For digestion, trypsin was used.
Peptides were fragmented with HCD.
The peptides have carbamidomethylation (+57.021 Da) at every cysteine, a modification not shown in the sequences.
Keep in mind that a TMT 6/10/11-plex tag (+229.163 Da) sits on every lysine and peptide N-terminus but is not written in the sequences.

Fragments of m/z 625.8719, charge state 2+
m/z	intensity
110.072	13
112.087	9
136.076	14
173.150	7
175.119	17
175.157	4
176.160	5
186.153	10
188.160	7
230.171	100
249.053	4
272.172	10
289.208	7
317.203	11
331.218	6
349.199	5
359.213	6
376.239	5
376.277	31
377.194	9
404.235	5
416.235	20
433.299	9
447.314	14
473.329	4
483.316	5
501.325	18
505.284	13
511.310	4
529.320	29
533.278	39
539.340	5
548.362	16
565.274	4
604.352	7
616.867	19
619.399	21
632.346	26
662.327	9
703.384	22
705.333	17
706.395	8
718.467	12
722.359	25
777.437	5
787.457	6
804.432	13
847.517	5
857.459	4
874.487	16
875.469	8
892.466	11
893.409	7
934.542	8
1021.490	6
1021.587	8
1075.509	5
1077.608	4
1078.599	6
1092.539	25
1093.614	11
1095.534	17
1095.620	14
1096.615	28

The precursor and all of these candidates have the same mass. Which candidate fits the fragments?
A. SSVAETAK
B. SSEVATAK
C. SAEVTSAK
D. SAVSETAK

B: SSEVATAK. Per candidate, the matched b and y ions number 10 for A, 14 for B, 6 for C and 8 for D.

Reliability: firm, 99%
Ions assigned:
- whole tag, 230.171
- b3, 533.278
- y1, 376.277
- b4, 632.346
- b5, 703.384
- y4, 619.399
- p-H2O++, 616.867
- y3, 548.362
- y2, 447.314
- b6, 804.432
- a3, 505.284
- y5, 718.467
- b1, 317.203
- y7, 934.542
- b7, 875.469
- a4, 604.352
- a1, 289.208
- b2, 404.235
- y6, 847.517
- a2, 376.239
- b7-H2O, 857.459